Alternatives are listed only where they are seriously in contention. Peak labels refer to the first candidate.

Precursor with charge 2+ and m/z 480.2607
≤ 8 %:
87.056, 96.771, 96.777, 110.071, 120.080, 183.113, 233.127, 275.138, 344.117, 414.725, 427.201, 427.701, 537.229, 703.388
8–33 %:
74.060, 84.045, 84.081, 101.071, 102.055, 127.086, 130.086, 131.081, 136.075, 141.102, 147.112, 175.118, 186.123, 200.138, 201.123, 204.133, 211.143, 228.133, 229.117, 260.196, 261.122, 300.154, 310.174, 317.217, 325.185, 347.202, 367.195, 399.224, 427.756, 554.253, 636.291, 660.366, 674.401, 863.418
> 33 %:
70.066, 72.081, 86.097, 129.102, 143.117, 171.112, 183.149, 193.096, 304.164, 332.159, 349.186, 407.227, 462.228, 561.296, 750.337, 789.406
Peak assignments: immonium V 72.081 | immonium T 74.060 | immonium E-H2O 84.045 | immonium E 102.055 | a2 143.117 | b2 171.112 | y1 175.118 | b3 300.154 | y3 347.202 | b4 399.224 | y4 462.228 | y5 561.296 | y6 660.366 | y7 789.406
Peptide: AVEVVN[Deamidated]ATR
How sure: near certain
Formula: C40H70N12O15; Theoretical neutral mass: 958.5084 Da; Precursor mass error: -1.6 ppm; Share of listed intensity explained: 31%; Backbone bonds with an ion: 6 of 8; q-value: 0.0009; Observed mass: 958.507 Da; Residues whose order the peaks leave open: A1-V2, A7-T8

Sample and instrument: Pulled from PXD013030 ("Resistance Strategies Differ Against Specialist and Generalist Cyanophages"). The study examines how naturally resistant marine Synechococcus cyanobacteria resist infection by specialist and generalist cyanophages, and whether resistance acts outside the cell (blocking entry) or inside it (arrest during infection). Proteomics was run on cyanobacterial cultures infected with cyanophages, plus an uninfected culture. Experimental condition: organism: Synechococcus; treatment: cyanophage infection. Enzyme used for proteolysis: trypsin. Fragmentation was carried out by HCD, with Q Exactive as the instrument.